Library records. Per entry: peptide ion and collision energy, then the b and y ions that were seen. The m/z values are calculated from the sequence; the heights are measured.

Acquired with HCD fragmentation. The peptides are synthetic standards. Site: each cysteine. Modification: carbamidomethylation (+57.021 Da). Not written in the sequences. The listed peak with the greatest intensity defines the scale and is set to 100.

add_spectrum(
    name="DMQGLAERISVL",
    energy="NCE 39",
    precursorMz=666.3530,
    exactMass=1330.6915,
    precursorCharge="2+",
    peakList=[
    (132.102, 32.0, "y1"),
    (231.170, 14.0, "y2"),
    (247.075, 25.0, "b2"),
    (375.133, 11.0, "b3"),
    (432.155, 23.0, "b4"),
    (545.239, 3.0, "b5"),
    (587.388, 27.0, "y5"),
    (716.430, 28.0, "y6"),
    (787.467, 83.0, "y7"),
    (900.551, 26.0, "y8"),
    (901.420, 10.0, "b8"),
    (957.573, 100.0, "y9"),
    (1085.631, 19.0, "y10"),
    (1101.536, 8.0, "b10")
]
)

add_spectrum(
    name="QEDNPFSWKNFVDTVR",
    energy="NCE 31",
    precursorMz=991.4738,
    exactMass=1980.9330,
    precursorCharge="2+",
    peakList=[
    (175.119, 37.5, "y1"),
    (258.108, 6.2, "b2"),
    (274.187, 6.2, "y2"),
    (373.135, 12.5, "b3"),
    (375.235, 87.5, "y3"),
    (487.178, 31.2, "b4"),
    (490.262, 37.5, "y4"),
    (584.231, 6.2, "b5"),
    (589.330, 25.0, "y5"),
    (626.328, 12.5, "y10^2+"),
    (731.299, 6.2, "b6"),
    (736.399, 37.5, "y6"),
    (748.388, 100.0, "y12^2+"),
    (805.410, 75.0, "y13^2+"),
    (850.442, 93.8, "y7"),
    (862.923, 37.5, "y14^2+"),
    (927.444, 12.5, "y15^2+"),
    (978.537, 81.2, "y8"),
    (1164.616, 68.8, "y9"),
    (1251.648, 68.8, "y10"),
    (1398.716, 18.8, "y11"),
    (1495.769, 62.5, "y12")
]
)

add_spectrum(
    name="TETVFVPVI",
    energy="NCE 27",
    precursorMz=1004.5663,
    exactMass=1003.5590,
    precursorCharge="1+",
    peakList=[
    (231.098, 12.5, "b2"),
    (231.170, 3.8, "y2"),
    (328.223, 100.0, "y3"),
    (332.145, 20.0, "b3"),
    (427.292, 32.5, "y4"),
    (431.214, 42.5, "b4"),
    (578.282, 78.8, "b5"),
    (677.350, 41.3, "b6"),
    (774.403, 8.8, "b7")
]
)

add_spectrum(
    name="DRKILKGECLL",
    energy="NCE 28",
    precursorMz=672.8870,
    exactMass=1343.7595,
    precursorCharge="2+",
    peakList=[
    (132.102, 3.0, "y1"),
    (245.186, 4.0, "y2"),
    (272.135, 6.0, "b2"),
    (377.750, 2.0, "b6^2+"),
    (400.230, 3.0, "b3"),
    (405.217, 6.0, "y3"),
    (470.782, 7.0, "b8^2+"),
    (513.314, 9.0, "b4"),
    (550.798, 38.0, "b9^2+"),
    (591.281, 3.0, "y5"),
    (607.340, 100.0, "b10^2+"),
    (615.374, 36.0, "y10^2+"),
    (626.398, 16.0, "b5"),
    (719.376, 10.0, "y6"),
    (754.493, 28.0, "b6"),
    (811.515, 3.0, "b7"),
    (832.460, 6.0, "y7"),
    (940.557, 15.0, "b8"),
    (1073.639, 3.0, "y9")
]
)